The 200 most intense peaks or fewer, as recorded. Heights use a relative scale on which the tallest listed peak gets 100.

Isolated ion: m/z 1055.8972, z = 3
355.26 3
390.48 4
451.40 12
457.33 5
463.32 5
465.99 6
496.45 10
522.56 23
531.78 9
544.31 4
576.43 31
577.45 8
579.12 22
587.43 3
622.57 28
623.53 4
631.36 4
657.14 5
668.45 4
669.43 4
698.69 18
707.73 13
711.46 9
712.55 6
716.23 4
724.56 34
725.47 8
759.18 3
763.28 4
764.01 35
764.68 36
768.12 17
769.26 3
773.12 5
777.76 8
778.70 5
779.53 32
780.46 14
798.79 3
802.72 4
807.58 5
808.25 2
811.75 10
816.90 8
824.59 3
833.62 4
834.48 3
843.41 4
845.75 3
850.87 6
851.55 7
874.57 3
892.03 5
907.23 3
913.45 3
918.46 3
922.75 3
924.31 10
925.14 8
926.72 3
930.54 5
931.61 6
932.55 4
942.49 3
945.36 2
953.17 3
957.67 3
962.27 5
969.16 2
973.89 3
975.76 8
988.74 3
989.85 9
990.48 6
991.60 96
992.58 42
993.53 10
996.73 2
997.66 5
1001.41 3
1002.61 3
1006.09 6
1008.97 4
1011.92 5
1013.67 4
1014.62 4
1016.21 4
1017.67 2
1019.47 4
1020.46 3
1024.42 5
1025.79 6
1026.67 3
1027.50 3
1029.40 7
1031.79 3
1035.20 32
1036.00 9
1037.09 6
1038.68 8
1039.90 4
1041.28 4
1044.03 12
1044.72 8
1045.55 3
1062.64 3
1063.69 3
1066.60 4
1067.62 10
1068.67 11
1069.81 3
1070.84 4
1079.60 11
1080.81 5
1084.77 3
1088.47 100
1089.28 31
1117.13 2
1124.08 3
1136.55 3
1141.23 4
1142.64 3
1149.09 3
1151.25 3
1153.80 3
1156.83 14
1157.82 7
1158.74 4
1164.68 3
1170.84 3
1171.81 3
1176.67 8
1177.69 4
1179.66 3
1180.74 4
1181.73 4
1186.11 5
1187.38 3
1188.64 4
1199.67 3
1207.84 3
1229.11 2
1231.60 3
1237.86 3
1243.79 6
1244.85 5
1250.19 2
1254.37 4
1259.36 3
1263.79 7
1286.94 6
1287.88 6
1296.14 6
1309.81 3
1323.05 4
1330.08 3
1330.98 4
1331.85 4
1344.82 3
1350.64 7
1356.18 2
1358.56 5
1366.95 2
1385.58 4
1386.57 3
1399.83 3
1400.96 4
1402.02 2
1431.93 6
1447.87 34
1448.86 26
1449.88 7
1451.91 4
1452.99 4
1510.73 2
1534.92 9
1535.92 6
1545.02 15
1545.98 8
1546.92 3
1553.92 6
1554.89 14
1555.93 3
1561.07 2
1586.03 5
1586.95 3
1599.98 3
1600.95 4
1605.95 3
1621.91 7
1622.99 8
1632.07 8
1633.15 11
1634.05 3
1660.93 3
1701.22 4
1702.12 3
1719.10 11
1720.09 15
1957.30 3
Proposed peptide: [+304.2071]-SAIPEQIISSTLSSPSSNAPDPC[+57.0215]AK[+304.2071] [0.99]
Mods: a TMTpro tag on the N-terminus, carbamidomethylation on C23 and a TMTpro tag on K25
Elemental formula: C123[13C]14H227N31[15N]4O47S
Monoisotopic mass: 3164.6520 Da
Explained intensity: 48%
Bonds covered: 16 of 24
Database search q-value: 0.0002
Precursor neutral mass: 3164.670 Da
Annotated peaks: 451.40: y1+, 463.32: b2+, 496.45: y6++, 522.56: y2+, 531.78: y7++, 576.43: b3+, 577.45: b3+ iso1, 579.12: b8++, 622.57: b9++, 724.56: y11++, 764.01: b12-H2O++, 768.12: y12++, 779.53: y4+, 780.46: y4+ iso1, 811.75: y13++, 930.54: b6+, 991.60: y6+, 992.58: y6+ iso1, 1044.72: y7-H2O+, 1045.55: y7-H2O+ iso1, 1062.64: y7+, 1088.47: b19++, 1156.83: b8+, 1157.82: b8+ iso1, 1176.67: y8+, 1177.69: y8+ iso1, 1243.79: b9+, 1244.85: b9+ iso1, 1263.79: y9+, 1431.93: b11+, 1447.87: y11+, 1448.86: y11+ iso1, 1534.92: y12+, 1535.92: y12+ iso1, 1545.02: b12+, 1545.98: b12+ iso1, 1621.91: y13+, 1622.99: y13+ iso1, 1632.07: b13+, 1719.10: b14+, 1720.09: b14+ iso1

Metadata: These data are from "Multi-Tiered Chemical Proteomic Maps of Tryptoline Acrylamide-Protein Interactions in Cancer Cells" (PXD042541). The sample under study is from Homo sapiens. Conditions of this sample: strain: Ramos; material: cells. The protease here was trypsin. The fragments were produced by CID. Fragment m/z values are accurate only to about 0.5.